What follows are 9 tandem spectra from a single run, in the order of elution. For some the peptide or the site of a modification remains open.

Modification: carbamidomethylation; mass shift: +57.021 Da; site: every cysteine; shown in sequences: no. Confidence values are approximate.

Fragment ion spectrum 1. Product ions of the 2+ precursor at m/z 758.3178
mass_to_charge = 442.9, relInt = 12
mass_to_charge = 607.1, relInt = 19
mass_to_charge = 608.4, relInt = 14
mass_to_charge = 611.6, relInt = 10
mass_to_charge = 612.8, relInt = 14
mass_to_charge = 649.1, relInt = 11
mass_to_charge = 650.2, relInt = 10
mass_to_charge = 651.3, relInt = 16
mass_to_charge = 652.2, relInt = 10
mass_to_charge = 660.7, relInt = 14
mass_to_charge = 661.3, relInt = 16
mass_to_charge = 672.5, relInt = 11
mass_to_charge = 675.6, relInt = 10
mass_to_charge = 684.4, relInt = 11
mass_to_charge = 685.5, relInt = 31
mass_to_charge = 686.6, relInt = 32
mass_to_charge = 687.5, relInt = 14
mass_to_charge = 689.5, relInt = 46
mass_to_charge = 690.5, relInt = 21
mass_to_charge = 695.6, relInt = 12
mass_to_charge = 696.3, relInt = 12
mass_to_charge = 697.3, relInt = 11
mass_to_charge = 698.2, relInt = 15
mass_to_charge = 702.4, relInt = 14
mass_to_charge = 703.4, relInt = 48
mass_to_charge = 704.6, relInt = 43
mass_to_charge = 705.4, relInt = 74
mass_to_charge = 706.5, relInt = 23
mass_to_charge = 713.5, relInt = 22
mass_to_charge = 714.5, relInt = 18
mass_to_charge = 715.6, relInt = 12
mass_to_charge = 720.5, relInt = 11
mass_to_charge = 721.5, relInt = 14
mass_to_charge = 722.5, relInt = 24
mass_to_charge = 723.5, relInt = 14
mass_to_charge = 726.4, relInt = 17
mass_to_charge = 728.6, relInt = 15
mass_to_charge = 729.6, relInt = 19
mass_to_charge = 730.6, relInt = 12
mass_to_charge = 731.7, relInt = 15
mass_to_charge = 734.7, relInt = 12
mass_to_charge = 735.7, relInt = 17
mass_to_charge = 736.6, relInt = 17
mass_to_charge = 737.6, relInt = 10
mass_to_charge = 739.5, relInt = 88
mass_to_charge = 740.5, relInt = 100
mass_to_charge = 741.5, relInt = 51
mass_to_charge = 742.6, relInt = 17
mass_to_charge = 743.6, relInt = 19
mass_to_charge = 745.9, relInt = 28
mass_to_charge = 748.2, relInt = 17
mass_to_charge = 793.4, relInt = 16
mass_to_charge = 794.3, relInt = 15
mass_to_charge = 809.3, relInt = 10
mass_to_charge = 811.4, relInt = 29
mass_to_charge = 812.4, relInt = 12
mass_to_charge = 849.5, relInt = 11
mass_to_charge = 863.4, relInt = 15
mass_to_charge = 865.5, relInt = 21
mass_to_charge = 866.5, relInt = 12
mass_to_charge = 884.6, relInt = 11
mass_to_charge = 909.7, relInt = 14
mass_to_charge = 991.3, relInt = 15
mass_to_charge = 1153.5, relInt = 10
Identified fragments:
| m/z | ion |
|---|---|
| 608.4 | y5+ |
| 705.4 | y6+ +P |
| 865.5 | y7+ +C |
| 1153.5 | y9+ +CQ |
| 686.6 | y11++ +FA |
| 651.3 | b6+ |
| 811.4 | b7+ +C |
| 793.4 | b7-H2O+ |
| 706.5 | y6+ M+1 |
| 812.4 | b7+ M+1 |
| 866.5 | y7+ M+1 |
Sequence: GSFACQCPP(+15.99)GYQK
Conf.: likely, 65%
Alternative assignments: none

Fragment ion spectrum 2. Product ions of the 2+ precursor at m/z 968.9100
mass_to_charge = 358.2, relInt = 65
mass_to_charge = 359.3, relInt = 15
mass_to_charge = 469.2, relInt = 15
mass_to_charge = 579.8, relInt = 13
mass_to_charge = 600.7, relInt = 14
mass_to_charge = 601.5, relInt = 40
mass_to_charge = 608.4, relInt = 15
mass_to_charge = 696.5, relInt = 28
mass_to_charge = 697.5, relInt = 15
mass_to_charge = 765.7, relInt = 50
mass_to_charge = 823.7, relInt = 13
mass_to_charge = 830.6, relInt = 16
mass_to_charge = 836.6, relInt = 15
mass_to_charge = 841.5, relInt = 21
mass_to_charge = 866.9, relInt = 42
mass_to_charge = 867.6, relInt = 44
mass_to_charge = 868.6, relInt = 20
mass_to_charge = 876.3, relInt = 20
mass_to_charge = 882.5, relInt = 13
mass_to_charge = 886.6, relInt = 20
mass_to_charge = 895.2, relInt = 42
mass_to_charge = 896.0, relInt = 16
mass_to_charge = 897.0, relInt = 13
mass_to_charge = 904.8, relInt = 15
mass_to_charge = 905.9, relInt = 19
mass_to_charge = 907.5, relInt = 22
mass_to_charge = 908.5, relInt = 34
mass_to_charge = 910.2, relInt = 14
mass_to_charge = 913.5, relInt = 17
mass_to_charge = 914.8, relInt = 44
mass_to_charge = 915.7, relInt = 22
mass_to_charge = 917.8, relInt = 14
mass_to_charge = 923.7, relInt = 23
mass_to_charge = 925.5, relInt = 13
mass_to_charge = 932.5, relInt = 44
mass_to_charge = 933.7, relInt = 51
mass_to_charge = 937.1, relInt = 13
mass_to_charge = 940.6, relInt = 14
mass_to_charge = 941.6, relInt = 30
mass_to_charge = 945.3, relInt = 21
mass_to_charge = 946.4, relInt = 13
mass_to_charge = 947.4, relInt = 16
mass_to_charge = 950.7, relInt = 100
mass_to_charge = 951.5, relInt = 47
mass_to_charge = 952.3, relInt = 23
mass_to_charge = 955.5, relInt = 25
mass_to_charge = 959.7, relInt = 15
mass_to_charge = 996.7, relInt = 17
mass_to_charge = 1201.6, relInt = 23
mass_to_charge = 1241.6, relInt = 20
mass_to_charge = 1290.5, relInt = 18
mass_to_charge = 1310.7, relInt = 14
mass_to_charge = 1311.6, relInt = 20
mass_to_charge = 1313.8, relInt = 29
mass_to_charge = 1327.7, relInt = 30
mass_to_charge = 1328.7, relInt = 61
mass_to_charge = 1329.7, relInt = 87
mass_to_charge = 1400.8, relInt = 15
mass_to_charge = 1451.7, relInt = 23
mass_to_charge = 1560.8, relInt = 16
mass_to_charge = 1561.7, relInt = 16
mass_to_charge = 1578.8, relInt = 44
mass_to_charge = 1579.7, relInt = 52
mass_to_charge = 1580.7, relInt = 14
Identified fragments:
| m/z | ion |
|---|---|
| 358.2 | y4+ |
| 696.5 | y7+ +PIQ |
| 867.6 | y9+ +GN |
| 996.7 | y10+ +E |
| 1329.7 | y13+ +P(+15.99)GY |
| 1400.8 | y14+ +A |
| 1560.8 | y15+ +C |
| 608.4 | b5+ |
| 941.6 | b8+ +P(+15.99)GY |
| 1241.6 | b11+ +EGN |
| 1451.7 | b13+ +PI |
| 1579.7 | b14+ +Q |
| 469.2 | y5-NH3+ |
| 1311.6 | y13-H2O+ |
| 913.5 | a8+ |
| 697.5 | y7+ M+1 |
| 868.6 | y9+ M+1 |
| 1580.7 | b14+ M+1 |
Sequence: CESCAP(+15.99)GYEGNPIQPGGK
Conf.: likely, 70%
Alternative assignments: none

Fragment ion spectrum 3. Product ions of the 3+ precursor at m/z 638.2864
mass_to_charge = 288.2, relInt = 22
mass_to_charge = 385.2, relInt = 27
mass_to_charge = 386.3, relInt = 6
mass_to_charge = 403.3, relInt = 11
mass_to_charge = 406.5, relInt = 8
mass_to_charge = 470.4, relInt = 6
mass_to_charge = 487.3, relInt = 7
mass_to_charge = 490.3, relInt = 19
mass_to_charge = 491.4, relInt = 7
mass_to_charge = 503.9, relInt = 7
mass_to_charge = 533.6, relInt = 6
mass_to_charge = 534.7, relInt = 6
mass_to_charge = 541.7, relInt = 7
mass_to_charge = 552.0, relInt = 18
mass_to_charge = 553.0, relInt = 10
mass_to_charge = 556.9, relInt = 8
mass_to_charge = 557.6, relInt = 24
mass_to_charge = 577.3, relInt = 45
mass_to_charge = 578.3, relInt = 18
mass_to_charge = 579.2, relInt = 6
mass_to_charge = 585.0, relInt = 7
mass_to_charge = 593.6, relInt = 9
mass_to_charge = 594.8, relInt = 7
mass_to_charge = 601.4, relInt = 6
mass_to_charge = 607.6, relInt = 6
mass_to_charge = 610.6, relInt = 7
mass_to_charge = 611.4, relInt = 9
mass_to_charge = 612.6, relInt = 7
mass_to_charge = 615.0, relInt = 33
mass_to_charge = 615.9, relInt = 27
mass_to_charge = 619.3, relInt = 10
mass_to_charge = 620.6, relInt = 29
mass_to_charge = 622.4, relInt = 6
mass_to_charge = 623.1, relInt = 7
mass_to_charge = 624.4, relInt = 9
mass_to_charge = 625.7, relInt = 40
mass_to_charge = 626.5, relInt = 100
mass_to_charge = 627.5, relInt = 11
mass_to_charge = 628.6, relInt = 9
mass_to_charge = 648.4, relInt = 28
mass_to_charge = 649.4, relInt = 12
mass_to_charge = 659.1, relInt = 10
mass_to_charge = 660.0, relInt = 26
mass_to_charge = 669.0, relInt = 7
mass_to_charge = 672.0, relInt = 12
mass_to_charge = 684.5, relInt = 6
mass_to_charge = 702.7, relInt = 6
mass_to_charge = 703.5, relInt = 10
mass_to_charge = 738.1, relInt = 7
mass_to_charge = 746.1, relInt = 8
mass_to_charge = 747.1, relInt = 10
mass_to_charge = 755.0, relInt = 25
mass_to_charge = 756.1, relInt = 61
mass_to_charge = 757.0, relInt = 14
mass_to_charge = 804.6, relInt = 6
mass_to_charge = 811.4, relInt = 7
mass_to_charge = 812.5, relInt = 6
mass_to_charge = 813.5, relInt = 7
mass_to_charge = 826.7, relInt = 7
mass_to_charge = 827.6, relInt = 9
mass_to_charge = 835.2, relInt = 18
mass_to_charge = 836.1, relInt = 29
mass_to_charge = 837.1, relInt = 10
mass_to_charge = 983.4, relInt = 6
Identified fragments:
| m/z | ion |
|---|---|
| 288.2 | y2+ +IR |
| 403.3 | y3+ +D |
| 490.3 | y4+ +S |
| 577.3 | y5+ +S |
| 648.4 | y6+ +A |
| 811.4 | y7+ +Y |
| 672.0 | y12++ |
| 836.1 | y15++ +CPA |
| 552.0 | b10++ |
| 669.0 | b12++ +YA |
| 813.5 | b15++ +SSD |
| 385.2 | b3-H2O+ |
| 983.4 | b9-H2O+ |
| 624.4 | b11-H2O++ |
| 660.0 | b12-H2O++ |
| 703.5 | b13-H2O++ |
| 747.1 | b14-H2O++ or y14-H2O++ |
| 756.1 | y14++ or b14++ |
| 491.4 | y4+ M+1 |
| 578.3 | y5+ M+1 |
| 649.4 | y6+ M+1 |
Sequence: EICPAGH(+15.99)GYTYASSDIR
Conf.: possible, 60%
Alternative assignments: EICP(+15.99)AGHGYTYASSDIR - unlikely, 10%
The doubt is over which residue is modified.

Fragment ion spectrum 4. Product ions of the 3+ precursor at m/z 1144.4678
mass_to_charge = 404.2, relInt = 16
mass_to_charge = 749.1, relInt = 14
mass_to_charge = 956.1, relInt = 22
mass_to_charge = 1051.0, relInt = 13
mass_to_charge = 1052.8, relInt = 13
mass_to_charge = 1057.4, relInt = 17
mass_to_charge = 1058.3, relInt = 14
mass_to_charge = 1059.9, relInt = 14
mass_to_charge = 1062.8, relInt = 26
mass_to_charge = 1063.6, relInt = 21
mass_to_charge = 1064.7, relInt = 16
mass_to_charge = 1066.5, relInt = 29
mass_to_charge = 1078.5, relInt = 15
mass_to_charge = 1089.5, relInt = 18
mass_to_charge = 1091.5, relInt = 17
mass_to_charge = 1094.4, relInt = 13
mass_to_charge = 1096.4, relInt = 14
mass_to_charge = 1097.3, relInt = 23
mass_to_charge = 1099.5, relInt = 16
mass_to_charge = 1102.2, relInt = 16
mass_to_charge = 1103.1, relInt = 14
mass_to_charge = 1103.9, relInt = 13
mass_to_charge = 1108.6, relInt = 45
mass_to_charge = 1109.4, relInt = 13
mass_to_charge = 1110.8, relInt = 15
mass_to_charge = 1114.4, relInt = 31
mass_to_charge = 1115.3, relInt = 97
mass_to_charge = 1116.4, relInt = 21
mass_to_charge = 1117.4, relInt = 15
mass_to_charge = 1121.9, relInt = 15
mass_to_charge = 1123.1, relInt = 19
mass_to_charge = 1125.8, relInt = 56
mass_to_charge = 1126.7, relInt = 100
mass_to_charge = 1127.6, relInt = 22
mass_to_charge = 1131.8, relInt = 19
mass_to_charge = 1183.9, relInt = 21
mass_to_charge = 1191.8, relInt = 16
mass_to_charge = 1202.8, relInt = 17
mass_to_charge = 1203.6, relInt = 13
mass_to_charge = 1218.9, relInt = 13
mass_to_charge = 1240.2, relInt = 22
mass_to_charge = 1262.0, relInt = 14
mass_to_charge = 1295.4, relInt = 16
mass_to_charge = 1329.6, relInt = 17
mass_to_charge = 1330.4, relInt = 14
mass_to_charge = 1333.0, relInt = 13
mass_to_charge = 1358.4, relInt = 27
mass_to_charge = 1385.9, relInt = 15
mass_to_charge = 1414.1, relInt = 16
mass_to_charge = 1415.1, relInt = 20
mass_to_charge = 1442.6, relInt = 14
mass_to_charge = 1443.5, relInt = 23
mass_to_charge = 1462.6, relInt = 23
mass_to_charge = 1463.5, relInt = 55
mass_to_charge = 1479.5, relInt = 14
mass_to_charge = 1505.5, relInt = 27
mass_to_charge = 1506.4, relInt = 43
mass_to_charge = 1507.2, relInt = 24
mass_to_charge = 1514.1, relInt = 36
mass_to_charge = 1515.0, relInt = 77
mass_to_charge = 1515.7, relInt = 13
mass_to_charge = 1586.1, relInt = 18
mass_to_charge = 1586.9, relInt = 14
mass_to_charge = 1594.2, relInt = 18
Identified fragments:
| m/z | ion |
|---|---|
| 404.2 | y3+ +PCK |
| 1191.8 | y9+ |
| 1066.5 | y17++ |
| 1115.3 | y18++ +P |
| 1183.9 | y19++ +H |
| 1240.2 | y20++ +L |
| 1385.9 | y22++ +YQ |
| 1414.1 | y23++ +G |
| 1462.6 | y24++ +P |
| 1506.4 | y25++ +S |
| 1586.1 | y26++ +C |
| 1514.1 | b25++ |
Sequence: CVCSPGYQLHPSQAYCTDDNECLRDPCK via the M+1 peak
Conf.: possible, 50%
Alternative assignments: CVCSPGYQ(+0.98)LHPSQAYCTDDNECLRDPCK - unlikely, 10%; CVCSPGYQLHPSQ(+0.98)AYCTDDNECLRDPCK - unlikely, 10%

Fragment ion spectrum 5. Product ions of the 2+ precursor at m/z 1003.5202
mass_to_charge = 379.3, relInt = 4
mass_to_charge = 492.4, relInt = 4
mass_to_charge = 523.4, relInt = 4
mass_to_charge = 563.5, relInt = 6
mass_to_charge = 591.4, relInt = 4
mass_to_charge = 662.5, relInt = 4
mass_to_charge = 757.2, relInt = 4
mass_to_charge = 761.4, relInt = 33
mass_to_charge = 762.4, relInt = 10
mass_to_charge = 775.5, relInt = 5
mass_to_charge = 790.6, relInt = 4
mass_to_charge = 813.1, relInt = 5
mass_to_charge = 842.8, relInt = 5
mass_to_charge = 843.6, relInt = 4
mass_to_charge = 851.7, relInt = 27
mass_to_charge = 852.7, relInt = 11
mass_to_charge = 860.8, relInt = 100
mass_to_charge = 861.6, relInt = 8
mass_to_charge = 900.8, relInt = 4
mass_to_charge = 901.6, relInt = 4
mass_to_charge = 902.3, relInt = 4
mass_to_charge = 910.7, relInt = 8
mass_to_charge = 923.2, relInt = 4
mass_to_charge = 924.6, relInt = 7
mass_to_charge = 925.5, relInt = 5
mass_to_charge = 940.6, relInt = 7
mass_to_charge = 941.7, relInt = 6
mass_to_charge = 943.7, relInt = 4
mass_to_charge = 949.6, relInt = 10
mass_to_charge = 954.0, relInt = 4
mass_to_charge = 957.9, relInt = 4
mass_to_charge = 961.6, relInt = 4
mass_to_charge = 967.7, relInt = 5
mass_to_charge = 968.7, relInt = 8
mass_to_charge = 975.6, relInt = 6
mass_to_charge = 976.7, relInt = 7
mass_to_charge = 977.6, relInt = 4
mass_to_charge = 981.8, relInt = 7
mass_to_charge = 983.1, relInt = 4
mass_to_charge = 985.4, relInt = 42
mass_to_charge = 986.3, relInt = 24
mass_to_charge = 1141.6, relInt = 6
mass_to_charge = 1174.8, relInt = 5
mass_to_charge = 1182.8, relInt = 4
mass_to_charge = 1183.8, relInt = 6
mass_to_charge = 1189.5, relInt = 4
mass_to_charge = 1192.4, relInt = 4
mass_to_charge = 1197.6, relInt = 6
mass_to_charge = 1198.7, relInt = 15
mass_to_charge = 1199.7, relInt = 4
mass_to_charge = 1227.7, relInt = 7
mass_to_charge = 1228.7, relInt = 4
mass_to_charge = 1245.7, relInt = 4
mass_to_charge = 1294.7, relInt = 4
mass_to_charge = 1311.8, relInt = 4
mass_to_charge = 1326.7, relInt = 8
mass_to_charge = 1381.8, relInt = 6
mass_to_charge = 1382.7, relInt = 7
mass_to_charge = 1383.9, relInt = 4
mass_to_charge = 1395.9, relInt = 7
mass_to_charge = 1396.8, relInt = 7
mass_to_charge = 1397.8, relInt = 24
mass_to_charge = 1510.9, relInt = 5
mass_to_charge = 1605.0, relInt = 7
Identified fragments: none made
Sequence: not identified

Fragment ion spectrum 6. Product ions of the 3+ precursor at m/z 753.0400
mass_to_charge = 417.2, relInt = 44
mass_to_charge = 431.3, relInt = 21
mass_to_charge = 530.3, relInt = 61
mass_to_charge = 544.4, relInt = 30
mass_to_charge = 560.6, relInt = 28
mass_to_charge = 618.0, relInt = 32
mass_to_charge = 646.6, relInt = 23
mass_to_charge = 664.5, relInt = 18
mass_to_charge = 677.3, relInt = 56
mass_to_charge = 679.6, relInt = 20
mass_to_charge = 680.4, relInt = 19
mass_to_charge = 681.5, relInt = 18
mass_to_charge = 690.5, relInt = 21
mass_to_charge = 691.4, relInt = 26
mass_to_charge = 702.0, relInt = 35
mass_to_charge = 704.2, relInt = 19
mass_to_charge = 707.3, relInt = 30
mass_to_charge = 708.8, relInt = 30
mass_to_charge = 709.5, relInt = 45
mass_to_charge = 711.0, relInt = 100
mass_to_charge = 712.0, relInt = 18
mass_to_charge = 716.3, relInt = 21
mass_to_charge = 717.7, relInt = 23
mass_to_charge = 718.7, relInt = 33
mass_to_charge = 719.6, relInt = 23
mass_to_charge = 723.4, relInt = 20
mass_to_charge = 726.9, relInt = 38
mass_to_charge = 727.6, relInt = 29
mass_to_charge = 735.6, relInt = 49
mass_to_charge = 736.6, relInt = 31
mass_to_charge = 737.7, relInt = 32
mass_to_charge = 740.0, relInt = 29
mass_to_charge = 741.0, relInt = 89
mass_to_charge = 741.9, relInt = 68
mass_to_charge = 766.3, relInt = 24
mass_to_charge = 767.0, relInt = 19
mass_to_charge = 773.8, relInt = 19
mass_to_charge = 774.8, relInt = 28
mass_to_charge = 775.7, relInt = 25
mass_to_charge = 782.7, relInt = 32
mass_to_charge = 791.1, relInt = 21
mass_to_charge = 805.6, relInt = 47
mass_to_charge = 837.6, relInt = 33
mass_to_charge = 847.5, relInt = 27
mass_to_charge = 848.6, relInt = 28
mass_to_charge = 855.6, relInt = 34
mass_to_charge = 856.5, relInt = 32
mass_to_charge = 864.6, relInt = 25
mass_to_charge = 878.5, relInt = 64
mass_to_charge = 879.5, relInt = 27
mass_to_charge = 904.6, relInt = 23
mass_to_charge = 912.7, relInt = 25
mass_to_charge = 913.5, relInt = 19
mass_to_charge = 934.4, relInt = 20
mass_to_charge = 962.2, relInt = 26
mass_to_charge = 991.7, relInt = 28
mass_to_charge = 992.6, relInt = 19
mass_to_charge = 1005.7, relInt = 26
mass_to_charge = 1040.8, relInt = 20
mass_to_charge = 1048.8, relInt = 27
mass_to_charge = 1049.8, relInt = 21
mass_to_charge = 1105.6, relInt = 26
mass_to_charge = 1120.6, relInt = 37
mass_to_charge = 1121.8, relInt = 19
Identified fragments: none made
Sequence: unassigned

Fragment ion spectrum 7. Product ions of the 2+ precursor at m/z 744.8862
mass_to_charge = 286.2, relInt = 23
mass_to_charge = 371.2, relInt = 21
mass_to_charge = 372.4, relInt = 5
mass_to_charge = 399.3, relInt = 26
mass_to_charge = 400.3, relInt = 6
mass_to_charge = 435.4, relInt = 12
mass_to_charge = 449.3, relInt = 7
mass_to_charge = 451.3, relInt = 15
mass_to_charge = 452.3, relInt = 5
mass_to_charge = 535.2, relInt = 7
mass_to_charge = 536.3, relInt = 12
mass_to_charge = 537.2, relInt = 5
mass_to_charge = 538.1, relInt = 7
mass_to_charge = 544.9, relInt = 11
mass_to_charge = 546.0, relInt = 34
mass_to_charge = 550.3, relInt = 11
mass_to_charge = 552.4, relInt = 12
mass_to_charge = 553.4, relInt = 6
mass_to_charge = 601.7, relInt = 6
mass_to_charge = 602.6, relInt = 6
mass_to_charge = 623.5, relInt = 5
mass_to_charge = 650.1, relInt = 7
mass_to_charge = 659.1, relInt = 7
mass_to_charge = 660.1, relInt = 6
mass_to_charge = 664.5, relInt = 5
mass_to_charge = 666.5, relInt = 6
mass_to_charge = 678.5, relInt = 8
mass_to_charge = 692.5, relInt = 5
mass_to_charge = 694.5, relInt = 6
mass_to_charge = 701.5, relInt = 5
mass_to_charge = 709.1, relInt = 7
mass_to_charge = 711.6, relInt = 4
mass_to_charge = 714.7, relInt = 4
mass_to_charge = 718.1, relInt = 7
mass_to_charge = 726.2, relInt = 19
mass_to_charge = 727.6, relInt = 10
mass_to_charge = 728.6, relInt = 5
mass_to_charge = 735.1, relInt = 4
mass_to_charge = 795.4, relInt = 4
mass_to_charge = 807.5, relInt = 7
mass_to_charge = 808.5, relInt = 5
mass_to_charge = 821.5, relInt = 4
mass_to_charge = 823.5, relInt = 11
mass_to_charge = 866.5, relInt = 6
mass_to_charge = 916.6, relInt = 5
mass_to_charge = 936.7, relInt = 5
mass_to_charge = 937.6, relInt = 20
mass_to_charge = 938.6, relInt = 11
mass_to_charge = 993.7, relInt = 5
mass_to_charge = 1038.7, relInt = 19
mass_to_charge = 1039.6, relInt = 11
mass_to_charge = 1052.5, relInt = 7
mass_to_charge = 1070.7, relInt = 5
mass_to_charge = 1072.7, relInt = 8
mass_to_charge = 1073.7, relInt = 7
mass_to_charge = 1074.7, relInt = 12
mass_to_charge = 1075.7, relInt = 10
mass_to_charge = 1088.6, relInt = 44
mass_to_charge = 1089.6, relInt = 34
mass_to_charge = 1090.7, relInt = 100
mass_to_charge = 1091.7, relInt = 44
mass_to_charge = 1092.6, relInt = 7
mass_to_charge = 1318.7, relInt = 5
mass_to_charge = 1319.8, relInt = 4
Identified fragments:
| m/z | ion |
|---|---|
| 451.3 | y3+ +P(+15.99)YR |
| 552.4 | y4+ +T |
| 623.5 | y5+ +A |
| 694.5 | y6+ +A |
| 823.5 | y7+ +E |
| 936.7 | y8+ +L |
| 993.7 | y9+ +G |
| 1090.7 | y10+ +P |
| 546.0 | y10++ |
| 1318.7 | y12+ +DI |
| 286.2 | b3+ +AVD |
| 399.3 | b4+ +I |
| 553.4 | b6+ +PG |
| 666.5 | b7+ +L |
| 795.4 | b8+ +E |
| 866.5 | b9+ +A |
| 937.6 | b10+ +A |
| 1038.7 | b11+ +T |
| 1072.7 | y10-H2O+ |
| 371.2 | a4+ |
| 400.3 | b4+ M+1 |
| 452.3 | y3+ M+1 |
| 938.6 | b10+ M+1 |
| 1039.6 | b11+ M+1 |
| 1091.7 | y10+ M+1 |
| 1319.8 | y12+ M+1 |
Sequence: AVDIPGLEAATP(+15.99)YR
Conf.: likely, 70%
Alternative assignments: none

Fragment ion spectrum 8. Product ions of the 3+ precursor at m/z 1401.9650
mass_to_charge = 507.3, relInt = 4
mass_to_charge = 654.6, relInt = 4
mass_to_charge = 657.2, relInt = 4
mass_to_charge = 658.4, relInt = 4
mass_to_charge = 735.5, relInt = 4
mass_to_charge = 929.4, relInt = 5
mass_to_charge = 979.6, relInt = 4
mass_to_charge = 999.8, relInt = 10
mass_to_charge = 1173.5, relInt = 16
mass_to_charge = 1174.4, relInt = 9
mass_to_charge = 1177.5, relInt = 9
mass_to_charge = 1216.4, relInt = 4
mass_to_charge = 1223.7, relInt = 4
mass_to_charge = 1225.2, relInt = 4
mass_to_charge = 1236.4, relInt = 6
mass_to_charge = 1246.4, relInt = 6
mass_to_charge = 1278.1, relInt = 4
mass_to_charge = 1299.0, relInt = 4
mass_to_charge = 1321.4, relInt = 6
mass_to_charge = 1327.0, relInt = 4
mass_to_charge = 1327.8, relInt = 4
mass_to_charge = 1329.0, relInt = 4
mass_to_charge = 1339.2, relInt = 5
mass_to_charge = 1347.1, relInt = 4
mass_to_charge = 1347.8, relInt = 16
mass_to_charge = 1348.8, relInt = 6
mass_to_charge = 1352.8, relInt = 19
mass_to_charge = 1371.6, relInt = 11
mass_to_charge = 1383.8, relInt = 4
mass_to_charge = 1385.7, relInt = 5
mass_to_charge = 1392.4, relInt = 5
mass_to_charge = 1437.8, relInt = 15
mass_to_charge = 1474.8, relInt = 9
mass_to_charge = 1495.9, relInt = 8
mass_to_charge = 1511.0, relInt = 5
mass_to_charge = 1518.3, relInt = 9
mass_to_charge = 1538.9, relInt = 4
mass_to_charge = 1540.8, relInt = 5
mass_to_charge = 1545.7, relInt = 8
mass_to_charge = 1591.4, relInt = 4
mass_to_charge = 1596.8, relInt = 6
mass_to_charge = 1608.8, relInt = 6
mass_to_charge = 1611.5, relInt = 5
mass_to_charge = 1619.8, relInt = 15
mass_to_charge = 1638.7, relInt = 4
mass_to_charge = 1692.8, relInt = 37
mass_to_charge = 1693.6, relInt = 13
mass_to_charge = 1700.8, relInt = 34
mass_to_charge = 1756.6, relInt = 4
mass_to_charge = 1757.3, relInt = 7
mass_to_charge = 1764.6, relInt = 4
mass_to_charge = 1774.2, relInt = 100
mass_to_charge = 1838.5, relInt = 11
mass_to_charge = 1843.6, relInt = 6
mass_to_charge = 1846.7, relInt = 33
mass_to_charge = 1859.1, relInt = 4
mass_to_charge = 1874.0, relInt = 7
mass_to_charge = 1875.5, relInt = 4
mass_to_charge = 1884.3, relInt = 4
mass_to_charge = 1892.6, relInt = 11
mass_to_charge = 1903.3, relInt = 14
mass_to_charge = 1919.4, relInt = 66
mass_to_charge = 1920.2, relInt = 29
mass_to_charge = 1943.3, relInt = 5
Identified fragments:
| m/z | ion |
|---|---|
| 1437.8 | y25++ |
| 1859.1 | y32++ |
| 1540.8 | b13+ |
| 1638.7 | b28++ |
Sequence: QTCPSGWLRELPDQ(+0.98)ITQDCRYEVQLGGSMVSMSGCR via the M+1 peak
Conf.: unlikely, 15%
Alternative assignments: QTCPSGWLRELPDQITQDCRYEVQ(+0.98)LGGSMVSMSGCR via the M+1 peak - unlikely, 10%; QTCPSGWLRELPDQITQ(+0.98)DCRYEVQLGGSMVSMSGCR via the M+1 peak - unlikely, 10%

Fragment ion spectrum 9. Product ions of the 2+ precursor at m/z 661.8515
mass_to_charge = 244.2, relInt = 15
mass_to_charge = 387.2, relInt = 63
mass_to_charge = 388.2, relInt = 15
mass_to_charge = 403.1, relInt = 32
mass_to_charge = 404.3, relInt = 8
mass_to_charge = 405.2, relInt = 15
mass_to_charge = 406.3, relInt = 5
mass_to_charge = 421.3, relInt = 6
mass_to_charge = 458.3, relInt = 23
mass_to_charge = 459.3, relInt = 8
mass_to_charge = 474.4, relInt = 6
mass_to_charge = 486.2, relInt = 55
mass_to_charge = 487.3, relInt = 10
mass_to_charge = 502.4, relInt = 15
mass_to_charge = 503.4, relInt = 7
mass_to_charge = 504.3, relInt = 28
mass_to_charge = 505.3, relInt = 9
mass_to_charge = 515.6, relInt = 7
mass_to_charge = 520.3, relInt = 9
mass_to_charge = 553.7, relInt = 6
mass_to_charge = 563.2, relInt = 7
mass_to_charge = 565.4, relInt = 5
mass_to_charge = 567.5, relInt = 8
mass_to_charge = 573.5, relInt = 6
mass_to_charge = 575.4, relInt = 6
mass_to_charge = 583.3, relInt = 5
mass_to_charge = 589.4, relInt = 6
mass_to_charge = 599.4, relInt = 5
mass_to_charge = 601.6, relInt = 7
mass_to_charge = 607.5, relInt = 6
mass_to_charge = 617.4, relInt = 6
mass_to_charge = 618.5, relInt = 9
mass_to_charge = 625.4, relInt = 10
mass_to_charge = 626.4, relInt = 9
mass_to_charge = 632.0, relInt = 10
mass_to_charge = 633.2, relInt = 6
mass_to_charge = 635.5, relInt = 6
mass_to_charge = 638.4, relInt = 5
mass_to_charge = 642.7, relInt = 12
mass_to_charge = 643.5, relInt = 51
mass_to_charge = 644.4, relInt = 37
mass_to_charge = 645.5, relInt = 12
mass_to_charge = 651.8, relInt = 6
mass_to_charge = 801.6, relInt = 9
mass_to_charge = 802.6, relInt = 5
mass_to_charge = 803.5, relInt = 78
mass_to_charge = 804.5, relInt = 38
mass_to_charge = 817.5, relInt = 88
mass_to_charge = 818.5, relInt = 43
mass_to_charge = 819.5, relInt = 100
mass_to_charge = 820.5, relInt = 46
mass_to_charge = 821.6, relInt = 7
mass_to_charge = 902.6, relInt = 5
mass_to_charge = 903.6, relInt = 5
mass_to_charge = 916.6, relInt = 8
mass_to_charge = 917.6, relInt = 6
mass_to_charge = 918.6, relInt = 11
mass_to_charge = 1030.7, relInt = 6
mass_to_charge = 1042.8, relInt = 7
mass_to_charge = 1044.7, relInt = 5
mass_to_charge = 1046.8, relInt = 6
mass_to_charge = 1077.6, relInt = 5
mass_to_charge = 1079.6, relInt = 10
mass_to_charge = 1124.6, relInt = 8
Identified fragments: none made
Sequence: unassigned

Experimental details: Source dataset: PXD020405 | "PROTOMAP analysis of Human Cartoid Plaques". Material from Homo sapiens was analysed. Sample conditions: material: carotid atherosclerotic plaque tissue; clinical group: carotid atherosclerosis; method: SDS-PAGE in-gel tryptic digest, label-free LC-MS/MS; fraction: gel band 1. Digestion was done with trypsin. Dissociation method: CID. MS2 resolution: low (0.5 m/z tolerance).